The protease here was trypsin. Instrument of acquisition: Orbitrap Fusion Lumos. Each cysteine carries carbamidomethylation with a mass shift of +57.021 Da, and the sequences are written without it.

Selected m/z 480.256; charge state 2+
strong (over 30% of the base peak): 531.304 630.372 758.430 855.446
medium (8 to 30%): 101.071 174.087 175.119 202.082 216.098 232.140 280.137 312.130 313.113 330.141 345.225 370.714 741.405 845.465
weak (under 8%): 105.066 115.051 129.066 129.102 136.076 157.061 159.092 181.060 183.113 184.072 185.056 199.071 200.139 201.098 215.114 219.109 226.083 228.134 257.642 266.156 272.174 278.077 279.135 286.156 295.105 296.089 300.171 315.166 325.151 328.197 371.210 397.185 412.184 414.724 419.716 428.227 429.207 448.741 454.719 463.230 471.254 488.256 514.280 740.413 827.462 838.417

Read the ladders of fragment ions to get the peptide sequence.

With m/z 480.256 and charge 2+, the precursor has a neutral mass of 958.497 Da.

The y series is read from the C-terminus and starts from water plus a proton (19.018):
y1 175.119: +156.101 = R
y2 232.140: +57.021 = G
y3 345.225: +113.085 = L/I
y4 531.304: +186.079 = W
y5 630.372: +99.068 = V
y6 758.430: +128.058 = Q
y7 845.465: +87.035 = S
From the end of the y ladder to the whole peptide (MH+): 114.04 = N

We read the b series from the N-terminus, starting from a proton (1.007):
b2 202.082: +201.075 = a mass that would fit N + S
b3 330.141: +128.059 = Q
b4 429.207: +99.066 = V

With a calculated mass of 958.498 Da, NSQVWLGR is the matched peptide. Caveat: nothing in these steps tells L from I.

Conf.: high
Peak labels: 101.071 immonium Q, 159.092 immonium W, 174.087 a2, 175.119 y1, 184.072 b2-H2O, 185.056 b2-NH3, 200.139 int(QV-CO), 202.082 b2, 215.114 y2-NH3, 216.098 int(SQ), 228.134 int(QV), 232.140 y2, 257.642 y4-NH3^2+, 266.156 y4^2+, 272.174 int(WL-CO), 286.156 int(VW), 300.171 int(WL), 312.130 b3-H2O, 313.113 b3-NH3, 315.166 int(SQV), 328.197 y3-NH3, 330.141 b3, 345.225 y3, 371.210 y6-NH3^2+, 412.184 b4-NH3, 414.724 y7-NH3^2+, 429.207 b4, 471.254 parent-H2O^2+, 514.280 y4-NH3, 531.304 y4, 630.372 y5, 741.405 y6-NH3, 758.430 y6, 845.465 y7